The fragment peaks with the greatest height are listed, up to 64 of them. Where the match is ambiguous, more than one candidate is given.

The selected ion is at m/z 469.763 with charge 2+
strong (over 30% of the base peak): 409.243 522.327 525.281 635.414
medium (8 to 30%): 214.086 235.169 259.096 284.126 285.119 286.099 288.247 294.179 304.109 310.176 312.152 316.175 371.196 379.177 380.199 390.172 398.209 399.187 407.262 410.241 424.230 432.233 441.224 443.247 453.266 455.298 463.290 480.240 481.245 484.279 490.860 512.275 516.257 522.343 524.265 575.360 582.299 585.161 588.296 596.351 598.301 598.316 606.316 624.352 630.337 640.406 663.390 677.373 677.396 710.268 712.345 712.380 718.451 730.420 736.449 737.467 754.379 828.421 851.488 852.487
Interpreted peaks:
y3 +YVK	409.243
y4 +L	522.327
y5 +L	635.414
y6 +T	736.449
y7 +D	851.488
b3 +SDT	304.109
y6-H2O	718.451
b3-H2O	286.099
b4-H2O	399.187
b5-H2O	512.275
internal-DTLL	443.247
y7 isotope	852.487
Candidate: SDTLLYVK
Conf.: very strong, 99%
PTMs: none
Elemental formula: C43H71N9O14
Monoisotopic mass: 937.5120 Da
Explained intensity: 31%
Backbone bonds with an ion: 5 of 7
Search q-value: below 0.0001
Protein: Uncharacterized acyltransferase C1718.04 (SPBC1718.04, Q9P7P0)
Order not shown by the fragments: Y6-K8

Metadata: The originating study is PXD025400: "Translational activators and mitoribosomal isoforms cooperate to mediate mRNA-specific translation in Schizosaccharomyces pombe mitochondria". In terms of species, the sample is from Schizosaccharomyces pombe 927. The sample: material: mitochondria; extract: anti-cMyc immunoprecipitate. The sample was digested using trypsin. Spectra from timsTOF Pro.